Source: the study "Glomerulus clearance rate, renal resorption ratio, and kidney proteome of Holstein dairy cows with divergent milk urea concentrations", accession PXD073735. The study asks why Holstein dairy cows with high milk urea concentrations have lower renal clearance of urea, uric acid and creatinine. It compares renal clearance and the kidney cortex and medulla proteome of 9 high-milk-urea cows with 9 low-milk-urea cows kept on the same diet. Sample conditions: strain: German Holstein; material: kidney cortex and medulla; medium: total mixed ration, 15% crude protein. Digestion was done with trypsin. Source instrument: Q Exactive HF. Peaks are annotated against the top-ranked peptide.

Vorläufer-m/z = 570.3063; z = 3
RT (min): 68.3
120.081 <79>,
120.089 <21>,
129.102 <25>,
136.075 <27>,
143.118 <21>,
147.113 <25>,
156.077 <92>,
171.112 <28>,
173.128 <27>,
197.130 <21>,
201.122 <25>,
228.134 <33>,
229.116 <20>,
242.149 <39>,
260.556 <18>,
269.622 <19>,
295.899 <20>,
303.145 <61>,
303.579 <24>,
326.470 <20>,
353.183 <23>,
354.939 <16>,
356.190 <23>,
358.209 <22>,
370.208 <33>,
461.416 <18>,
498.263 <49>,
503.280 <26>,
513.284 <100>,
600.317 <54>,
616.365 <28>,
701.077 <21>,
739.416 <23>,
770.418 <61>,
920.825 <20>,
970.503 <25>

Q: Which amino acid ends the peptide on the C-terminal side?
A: Histidine, i.e. H.

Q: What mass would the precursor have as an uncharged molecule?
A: Computed: 1707.897 Da. Method: (m/z − 1.00728) × 3.

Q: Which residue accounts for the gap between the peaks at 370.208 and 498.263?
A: The two peaks differ by 128.055; this matches glutamine (Q), residue mass 128.059.

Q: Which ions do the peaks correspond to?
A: y1 = 156.077, y2 = 303.145, y4 = 513.284, y5 = 600.317, y7 = 770.418, y9 = 970.503, b3 = 242.149, b4 = 370.208, b5 = 498.263, b7 = 739.416, b4-NH3 = 353.183, AV-CO internal = 143.118, AV internal = 171.112, LS-CO internal = 173.128, LS internal = 201.122, VQ internal = 228.134, VQQ internal = 356.190, imm(F) = 120.081

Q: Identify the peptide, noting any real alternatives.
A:
1) AAVQQLQAEGLSPLFH | confident

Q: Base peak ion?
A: The peak at m/z 513.284 is the ion y4, which here means the last 4 residues (PLFH), charge 1+.